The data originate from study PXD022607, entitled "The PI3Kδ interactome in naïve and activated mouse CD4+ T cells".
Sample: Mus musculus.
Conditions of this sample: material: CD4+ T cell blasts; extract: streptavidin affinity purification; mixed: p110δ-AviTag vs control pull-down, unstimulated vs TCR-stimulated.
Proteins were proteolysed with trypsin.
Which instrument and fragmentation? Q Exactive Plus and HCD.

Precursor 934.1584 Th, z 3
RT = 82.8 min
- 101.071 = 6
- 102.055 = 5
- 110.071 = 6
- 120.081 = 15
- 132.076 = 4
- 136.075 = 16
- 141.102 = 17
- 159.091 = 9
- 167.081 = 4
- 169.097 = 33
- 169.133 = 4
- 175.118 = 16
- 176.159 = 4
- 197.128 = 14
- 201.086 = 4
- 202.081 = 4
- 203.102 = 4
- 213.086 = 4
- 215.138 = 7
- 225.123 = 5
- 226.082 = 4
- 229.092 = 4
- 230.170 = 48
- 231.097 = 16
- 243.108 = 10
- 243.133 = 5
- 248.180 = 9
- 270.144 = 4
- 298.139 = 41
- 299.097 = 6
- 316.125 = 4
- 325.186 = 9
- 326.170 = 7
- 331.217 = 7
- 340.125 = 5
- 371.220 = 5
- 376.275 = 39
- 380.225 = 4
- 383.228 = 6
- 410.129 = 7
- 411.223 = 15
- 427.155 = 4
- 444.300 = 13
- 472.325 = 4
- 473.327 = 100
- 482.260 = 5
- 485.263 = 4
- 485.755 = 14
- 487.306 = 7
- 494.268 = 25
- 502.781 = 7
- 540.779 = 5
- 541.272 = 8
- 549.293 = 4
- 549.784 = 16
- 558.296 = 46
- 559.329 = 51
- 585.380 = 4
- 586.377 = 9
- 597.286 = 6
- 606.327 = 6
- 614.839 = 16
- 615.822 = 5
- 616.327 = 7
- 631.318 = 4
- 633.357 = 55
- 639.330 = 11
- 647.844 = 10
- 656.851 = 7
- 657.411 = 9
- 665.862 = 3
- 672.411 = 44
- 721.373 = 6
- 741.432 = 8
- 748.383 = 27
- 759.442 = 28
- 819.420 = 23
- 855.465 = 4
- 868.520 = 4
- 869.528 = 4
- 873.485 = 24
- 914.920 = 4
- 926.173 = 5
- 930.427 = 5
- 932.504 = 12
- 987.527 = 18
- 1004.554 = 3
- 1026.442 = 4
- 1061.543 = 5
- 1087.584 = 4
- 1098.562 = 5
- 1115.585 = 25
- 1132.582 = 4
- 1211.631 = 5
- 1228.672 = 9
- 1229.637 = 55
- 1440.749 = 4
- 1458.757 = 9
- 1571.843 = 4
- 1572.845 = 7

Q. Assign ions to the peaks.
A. 101.071 immonium Q; 102.055 immonium E; 141.102 internal PA-28; 169.097 internal PA; 197.128 internal LT-18; 201.086 internal AE; 202.081 internal SN; 203.102 internal TE-28; 213.086 internal TE-18; 215.138 internal LT; 225.123 internal EI-18; 229.092 internal NN; 230.170 intact tag; 231.097 internal TE; 243.108 internal NQ; 243.133 internal EI; 298.139 internal PAE; 316.125 internal SNN; 331.217 b1; 376.275 y1; 411.223 internal EIPA; 444.300 b2; 473.327 y2; 482.260 internal PAELA; 559.329 b3; 597.286 internal PAELAD; 616.327 y3-17; 633.357 y3; 672.411 b4; 741.432 b5-18; 748.383 y4; 759.442 b5; 819.420 y5; 873.485 b6; 932.504 y6; 987.527 b7; 1061.543 y7; 1087.584 a8; 1098.562 b8-17; 1115.585 b8; 1132.582 y8; 1228.672 b9; 1229.637 y9; 1440.749 b11-18; 1458.757 b11; 1571.843 b12; 1572.845 b12 M+1

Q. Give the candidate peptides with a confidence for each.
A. [TMT6plex]-TLDLSNNQLTEIPAELADC[Carbamidomethyl]PK[TMT6plex] - confident, 99%

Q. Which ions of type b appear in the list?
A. b1, b2, b3, b4, b5, b6, b7, b8, b9, b11 and b12.

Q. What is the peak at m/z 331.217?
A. Peak m/z 331.217 -> b1: the first residue (T), charge 1+.